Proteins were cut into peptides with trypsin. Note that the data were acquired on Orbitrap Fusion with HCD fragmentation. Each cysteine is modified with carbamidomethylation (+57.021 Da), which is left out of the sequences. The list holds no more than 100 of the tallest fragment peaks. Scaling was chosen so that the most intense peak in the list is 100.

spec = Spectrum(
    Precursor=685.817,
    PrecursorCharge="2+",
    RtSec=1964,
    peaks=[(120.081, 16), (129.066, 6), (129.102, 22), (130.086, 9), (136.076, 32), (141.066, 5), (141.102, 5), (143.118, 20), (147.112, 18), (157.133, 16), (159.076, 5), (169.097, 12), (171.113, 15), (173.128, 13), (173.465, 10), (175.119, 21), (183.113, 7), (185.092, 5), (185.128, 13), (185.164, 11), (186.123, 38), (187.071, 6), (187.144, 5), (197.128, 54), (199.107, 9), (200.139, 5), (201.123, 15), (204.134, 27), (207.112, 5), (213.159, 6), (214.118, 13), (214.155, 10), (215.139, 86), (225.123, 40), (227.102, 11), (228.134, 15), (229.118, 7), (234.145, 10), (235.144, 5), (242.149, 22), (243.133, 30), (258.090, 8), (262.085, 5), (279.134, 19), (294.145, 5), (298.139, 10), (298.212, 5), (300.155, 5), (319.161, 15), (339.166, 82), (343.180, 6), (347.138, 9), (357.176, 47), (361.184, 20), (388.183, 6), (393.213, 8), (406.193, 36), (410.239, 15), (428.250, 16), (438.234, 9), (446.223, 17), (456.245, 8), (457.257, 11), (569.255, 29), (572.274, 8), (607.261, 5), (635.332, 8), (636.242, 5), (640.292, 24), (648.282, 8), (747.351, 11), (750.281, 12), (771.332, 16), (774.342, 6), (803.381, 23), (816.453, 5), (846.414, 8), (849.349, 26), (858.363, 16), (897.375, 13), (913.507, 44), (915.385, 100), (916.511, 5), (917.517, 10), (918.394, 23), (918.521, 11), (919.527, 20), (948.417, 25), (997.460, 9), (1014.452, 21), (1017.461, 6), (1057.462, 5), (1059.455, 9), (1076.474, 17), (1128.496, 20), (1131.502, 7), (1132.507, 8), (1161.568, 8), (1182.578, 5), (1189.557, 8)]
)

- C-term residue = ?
  Lysine, i.e. K.

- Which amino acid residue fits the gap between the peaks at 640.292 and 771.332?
  Gap: 131.040 | Match: methionine (M) | Residue mass: 131.040

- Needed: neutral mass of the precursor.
  The value is 1369.619 Da, the product of (m/z − 1.00728) and 2.

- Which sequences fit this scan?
  ELNVGSMAYSDGK
Estimated confidence: confident

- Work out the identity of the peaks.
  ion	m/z
y1-H2O	129.102
y1-NH3	130.086
imm. Y	136.076
y1	147.112
y2-H2O	186.123
internal LN-CO	200.139
y2	204.134
internal NV	214.118
a2	215.139
b2-H2O	225.123
internal LN	228.134
b2	243.133
y3	319.161
b3-H2O	339.166
internal GSMA	347.138
b3	357.176
y4-H2O	388.183
y4	406.193
a4	428.250
b4-H2O	438.234
b4	456.245
y5	569.255
y6	640.292
y7	771.332
y8	858.363
y9-H2O	897.375
y9	915.385
b9-NH3	948.417
y10	1014.452
y11	1128.496

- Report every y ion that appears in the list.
  y1, y2, y3, y4, y5, y6, y7, y8, y9, y10 and y11.